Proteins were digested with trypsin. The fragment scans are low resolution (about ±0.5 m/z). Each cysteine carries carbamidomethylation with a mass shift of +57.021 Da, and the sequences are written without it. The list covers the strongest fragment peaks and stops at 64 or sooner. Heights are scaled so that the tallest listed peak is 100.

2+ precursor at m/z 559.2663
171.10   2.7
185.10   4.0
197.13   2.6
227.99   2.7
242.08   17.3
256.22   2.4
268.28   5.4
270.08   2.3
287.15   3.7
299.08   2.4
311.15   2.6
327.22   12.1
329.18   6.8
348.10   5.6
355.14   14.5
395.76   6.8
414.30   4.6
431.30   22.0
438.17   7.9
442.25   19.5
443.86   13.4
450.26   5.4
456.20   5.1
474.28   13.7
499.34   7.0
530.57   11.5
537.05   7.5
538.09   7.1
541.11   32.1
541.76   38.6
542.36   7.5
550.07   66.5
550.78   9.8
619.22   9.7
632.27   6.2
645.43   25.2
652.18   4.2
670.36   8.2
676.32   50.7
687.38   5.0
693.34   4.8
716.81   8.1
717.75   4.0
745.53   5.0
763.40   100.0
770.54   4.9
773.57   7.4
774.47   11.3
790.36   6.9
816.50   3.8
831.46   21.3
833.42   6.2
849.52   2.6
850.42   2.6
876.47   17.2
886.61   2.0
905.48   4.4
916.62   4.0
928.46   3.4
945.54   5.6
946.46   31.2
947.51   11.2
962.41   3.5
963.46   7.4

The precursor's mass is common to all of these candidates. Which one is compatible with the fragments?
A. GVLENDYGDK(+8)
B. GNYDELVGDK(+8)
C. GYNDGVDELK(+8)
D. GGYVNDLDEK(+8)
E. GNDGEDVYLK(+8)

E
The number of matched b and y ions is 4 for A, 6 for B, 5 for C, 2 for D and 11 for E.

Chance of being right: 0.99
Peak annotations: y2 (268.28), y3 (431.30), y5 (645.43), y6 (774.47), y7 (831.46), y8 (946.46), b3 (287.15), b7 (687.38), b9 (963.46), y3-NH3 (414.30), y8-H2O (928.46), b3-NH3 (270.08), b4-NH3 (327.22), b5-NH3 (456.20), b7-NH3 (670.36), b8-NH3 (833.42), y4 or y9++ (530.57), parent-H2O++ (550.07), y8 iso1 (947.51)